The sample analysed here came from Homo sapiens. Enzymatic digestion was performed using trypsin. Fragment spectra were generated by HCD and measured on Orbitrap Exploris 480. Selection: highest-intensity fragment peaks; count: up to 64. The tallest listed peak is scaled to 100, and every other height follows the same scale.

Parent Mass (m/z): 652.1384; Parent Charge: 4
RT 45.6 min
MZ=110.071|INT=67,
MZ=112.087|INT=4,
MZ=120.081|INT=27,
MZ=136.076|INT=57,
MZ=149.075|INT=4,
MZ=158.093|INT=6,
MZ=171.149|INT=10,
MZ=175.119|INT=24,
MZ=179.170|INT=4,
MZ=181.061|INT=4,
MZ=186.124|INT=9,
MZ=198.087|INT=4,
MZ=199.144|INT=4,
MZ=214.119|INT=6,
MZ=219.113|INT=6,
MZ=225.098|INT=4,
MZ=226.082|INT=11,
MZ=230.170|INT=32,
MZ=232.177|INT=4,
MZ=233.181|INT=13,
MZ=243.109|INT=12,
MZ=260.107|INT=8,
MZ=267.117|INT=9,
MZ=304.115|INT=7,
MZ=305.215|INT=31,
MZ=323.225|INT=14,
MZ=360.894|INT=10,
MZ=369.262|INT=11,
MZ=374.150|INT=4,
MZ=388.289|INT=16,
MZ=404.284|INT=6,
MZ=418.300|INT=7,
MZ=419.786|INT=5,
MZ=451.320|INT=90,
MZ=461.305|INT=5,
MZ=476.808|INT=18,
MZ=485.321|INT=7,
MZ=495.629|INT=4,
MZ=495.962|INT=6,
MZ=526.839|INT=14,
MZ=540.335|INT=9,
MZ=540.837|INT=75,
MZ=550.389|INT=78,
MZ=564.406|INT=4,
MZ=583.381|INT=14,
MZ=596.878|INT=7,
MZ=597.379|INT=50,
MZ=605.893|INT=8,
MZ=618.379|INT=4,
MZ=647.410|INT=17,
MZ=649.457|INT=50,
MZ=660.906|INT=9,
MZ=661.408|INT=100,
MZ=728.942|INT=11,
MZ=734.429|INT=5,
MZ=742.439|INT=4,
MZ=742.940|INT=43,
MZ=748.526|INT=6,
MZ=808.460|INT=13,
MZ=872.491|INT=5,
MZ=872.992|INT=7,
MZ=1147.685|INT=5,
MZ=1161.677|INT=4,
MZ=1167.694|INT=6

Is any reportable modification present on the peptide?
Yes, it is modified: a TMTpro tag on the N-terminus, a TMTpro tag on K1 and a TMTpro tag on K14.

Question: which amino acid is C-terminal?
Lysine [K].

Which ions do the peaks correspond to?
451.320  y1
550.389  y2
649.457  y3
748.526  y4
369.262  b1++
419.786  b2++
476.808  b3++
540.837  b4++
597.379  b5++
661.408  b6++
742.940  b7++
808.460  b8++
872.491  b9++
734.429  b7-NH3++
171.149  int(VV-CO)
186.124  int(NV-CO)
199.144  int(VV)
214.119  int(NV)
243.109  int(NQ)
260.107  int(MQ)
374.150  int(MQN)
136.076  imm. Y
305.215  cleaved tag
872.992  b9++ iso1

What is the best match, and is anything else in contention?
(tmtpro)-K(tmtpro)TNQLQYMQNVVVK(tmtpro)
Certainty: very strong

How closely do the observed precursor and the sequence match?
The m/z calculates to 652.1384, so the error is +0.1 ppm.

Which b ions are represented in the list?
b1, b2, b3, b4, b5, b6, b7, b8 and b9.

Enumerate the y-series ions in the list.
y1, y2, y3 and y4.